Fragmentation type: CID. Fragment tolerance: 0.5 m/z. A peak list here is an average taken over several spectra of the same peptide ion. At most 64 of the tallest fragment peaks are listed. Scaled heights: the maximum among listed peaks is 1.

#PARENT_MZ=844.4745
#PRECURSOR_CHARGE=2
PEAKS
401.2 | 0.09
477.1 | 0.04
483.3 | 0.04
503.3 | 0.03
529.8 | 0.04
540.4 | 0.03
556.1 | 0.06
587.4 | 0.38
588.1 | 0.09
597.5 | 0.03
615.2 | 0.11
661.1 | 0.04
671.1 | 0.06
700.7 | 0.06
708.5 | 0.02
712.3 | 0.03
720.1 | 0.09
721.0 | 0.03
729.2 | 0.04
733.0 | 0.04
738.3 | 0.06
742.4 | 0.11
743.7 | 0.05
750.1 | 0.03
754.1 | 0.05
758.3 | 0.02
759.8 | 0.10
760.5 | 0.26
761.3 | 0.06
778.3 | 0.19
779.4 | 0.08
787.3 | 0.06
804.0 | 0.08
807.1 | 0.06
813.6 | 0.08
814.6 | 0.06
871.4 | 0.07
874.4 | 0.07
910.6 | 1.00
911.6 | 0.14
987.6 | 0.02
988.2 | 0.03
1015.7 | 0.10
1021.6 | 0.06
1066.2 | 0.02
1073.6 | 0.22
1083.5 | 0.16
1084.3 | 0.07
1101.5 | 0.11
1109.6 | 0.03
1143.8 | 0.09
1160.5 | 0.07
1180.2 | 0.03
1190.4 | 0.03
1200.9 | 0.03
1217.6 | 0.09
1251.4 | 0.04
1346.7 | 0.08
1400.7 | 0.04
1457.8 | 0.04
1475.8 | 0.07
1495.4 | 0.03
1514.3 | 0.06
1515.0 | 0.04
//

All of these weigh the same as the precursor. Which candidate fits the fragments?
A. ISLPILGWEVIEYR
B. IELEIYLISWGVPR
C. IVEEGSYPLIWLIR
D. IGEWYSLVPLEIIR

C fits best. Match counts for b and y ions: 1 for A, 5 for B, 17 for C and 5 for D.

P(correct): 0.99
Ions assigned: 401.2 y3 | 587.4 y4 | 615.2 b6 | 738.3 y12^2 | 778.3 b7 | 779.4 b7 isotope | 813.6 y6 | 910.6 y7 | 911.6 y7 isotope | 1073.6 y8 | 1083.5 b10-18 | 1084.3 b10-18 isotope | 1101.5 b10 | 1217.6 y10 | 1346.7 y11 | 1400.7 b12 | 1457.8 y12-18 | 1475.8 y12